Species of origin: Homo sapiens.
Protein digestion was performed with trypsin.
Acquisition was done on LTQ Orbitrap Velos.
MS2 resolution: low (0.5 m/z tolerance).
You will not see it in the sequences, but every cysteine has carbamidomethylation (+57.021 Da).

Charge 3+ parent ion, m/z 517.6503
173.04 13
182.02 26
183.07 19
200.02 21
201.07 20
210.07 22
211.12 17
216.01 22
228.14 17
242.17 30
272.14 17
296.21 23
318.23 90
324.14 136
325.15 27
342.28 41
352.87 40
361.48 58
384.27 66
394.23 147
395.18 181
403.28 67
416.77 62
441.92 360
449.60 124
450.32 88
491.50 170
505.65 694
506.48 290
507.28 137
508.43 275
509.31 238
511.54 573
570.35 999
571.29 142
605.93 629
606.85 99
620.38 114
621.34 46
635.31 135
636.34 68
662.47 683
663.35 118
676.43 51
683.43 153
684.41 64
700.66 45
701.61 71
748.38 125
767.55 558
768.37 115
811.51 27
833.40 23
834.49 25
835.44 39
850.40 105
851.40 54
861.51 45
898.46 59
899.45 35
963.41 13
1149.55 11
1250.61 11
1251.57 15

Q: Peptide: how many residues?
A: It contains 14 residues.

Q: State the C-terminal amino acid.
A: Lysine, i.e. K.

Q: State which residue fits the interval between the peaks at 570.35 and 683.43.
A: Between the peaks lies a gap of 113.08, matching leucine or isoleucine (L/I), for which the residue mass is 113.08.

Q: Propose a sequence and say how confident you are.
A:
- QVLALQSQLADTK[Label:2H(4)]K[Label:2H(4)] [0.99]

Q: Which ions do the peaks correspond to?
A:
y3 +TK[Label:2H(4)]K[Label:2H(4)]: 384.27
y5 +AD: 570.35
y6 +L: 683.43
y6(2+): 342.28
y7 +Q: 811.51
y8 +S: 898.46
y8(2+): 449.60
y11(2+) +ALQ: 605.93
y12(2+) +L: 662.47
y12(3+): 441.92
b2 +QV: 228.14
b9(2+): 491.50
b2-H2O: 210.07
b3-NH3: 324.14
b4-H2O: 394.23
b4-NH3: 395.18
b5-NH3: 508.43
b8-H2O: 850.40
a2: 200.02
b6-H2O or b12(2+): 635.31
p-H2O(3+): 511.54
y5 M+1: 571.29
y6 M+1: 684.41
b8-H2O M+1: 851.40
y8 M+1: 899.45

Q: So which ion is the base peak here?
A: Ion y5 is the peak at m/z 570.35: the last 5 residues (ADTKK), charge 1+.

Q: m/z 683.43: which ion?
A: The peak at m/z 683.43 comes from y6, that is, the last 6 residues (LADTKK), charge 1+.

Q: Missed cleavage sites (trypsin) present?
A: None.